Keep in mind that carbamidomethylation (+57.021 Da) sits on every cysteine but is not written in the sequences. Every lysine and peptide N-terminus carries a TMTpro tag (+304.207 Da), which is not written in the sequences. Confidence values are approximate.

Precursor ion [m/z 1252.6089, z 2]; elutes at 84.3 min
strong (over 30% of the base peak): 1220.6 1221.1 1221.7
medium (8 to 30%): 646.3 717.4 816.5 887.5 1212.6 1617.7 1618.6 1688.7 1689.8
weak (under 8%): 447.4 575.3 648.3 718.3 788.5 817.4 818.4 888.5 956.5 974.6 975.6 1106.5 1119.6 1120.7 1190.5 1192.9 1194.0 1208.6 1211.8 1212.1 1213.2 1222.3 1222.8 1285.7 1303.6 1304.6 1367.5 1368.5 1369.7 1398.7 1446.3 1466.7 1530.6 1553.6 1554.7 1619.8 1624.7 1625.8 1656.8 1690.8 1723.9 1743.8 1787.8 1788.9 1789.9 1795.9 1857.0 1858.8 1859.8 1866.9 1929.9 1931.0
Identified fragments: y4 at 648.3, y9 at 1106.5, y11 at 1367.5, y12 at 1530.6, y13 at 1617.7, y14 at 1688.7, y15 at 1787.8, y16 at 1858.8, y17 at 1929.9, b2 at 447.4, b3 at 575.3, b4 at 646.3, b5 at 717.4, b6 at 816.5, b7 at 887.5, b8 at 974.6, b11 at 1398.7, b14 at 1656.8, b15 at 1743.8, b16 at 1857.0, b9-H2O at 1119.6, b9-NH3 at 1120.7, a6 at 788.5, b5 13C at 718.3, b6 13C at 817.4, b7 13C at 888.5, b8 13C at 975.6, y11 13C at 1368.5, y13 13C at 1618.6, y14 13C at 1689.8, y16 13C at 1859.8
Rank 1: AAQAAVASYNM[Oxidation]GSNSLYYFR
Confidence in the match: almost certain
Close rivals: none found
PTMs: oxidation on M11; Calculated monoisotopic mass: 2503.2126 Da; Share of listed intensity explained: 36%; Neutral mass: 2503.203 Da

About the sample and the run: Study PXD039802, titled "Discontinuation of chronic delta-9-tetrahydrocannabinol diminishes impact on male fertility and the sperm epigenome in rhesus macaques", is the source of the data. The sample was obtained from Macaca mulatta. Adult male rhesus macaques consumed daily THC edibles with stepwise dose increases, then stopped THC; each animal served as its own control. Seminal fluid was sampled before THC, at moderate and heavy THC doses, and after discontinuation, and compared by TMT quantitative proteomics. Sample conditions: run type: fraction series; material: seminal fluid; mixed conditions: pre-THC, moderate THC, heavy THC and post-discontinuation samples plus pooled reference. Digestion was done with trypsin. Data were collected on Orbitrap Fusion. Fragment tolerance: 0.5 m/z.